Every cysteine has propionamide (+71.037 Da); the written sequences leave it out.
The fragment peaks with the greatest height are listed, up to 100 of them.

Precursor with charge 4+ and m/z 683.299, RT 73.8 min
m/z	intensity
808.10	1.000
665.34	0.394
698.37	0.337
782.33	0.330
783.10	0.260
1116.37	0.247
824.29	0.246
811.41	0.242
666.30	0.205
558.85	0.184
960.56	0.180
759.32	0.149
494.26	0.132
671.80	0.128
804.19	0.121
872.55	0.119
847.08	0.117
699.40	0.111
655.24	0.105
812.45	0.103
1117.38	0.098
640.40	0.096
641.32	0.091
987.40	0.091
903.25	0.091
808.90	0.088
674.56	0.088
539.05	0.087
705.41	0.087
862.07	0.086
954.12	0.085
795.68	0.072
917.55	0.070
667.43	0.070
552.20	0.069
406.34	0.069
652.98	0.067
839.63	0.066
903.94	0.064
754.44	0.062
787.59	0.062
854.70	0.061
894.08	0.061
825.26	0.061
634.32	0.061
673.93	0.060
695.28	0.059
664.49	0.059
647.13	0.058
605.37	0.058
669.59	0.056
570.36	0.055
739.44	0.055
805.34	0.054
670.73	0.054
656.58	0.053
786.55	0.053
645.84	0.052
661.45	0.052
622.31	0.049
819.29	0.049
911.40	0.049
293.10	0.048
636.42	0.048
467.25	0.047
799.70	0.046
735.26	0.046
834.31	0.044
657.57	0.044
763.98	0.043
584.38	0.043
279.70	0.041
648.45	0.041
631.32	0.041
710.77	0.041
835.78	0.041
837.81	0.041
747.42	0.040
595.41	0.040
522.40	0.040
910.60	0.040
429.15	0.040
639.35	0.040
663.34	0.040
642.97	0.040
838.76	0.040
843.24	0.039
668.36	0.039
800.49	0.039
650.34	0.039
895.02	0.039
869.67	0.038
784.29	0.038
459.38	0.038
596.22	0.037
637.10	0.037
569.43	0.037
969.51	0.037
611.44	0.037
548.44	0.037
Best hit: VM(ox)ADDFEYEPWGSYNVIGFM(ox)AEK
Probability correct: 99%
Lower-ranked matches: none
Calculated monoisotopic mass: 2729.1666 Da | Intensity explained: 39% | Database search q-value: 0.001 | Neutral mass: 2729.167 Da
Identified fragments: 494.26 = y4+ | 641.32 = y5+ | 698.37 = y6+ | 811.41 = y7+ | 759.32 = y13++ | 808.10 = y14++ | 872.55 = y15++ | 954.12 = y16++ | 695.28 = b6+ | 824.29 = b7+ | 987.40 = b8+ | 1116.37 = b9+ | 558.85 = b9++ | 960.56 = b16++ | 699.40 = y6+ isotope | 812.45 = y7+ isotope | 825.26 = b7+ isotope | 1117.38 = b9+ isotope

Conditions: The sample: run type: fraction series; organism: Methanosaeta and Candidatus Velamenicoccus archaeovorus (enrichment culture); material: cells; medium: methanogenic medium with limonene as carbon source; fraction: gel slice 02. Protease: trypsin. Instrument used: LTQ Orbitrap Velos. Fragmentation used: CID. The fragment scans are low resolution (about ±0.5 m/z).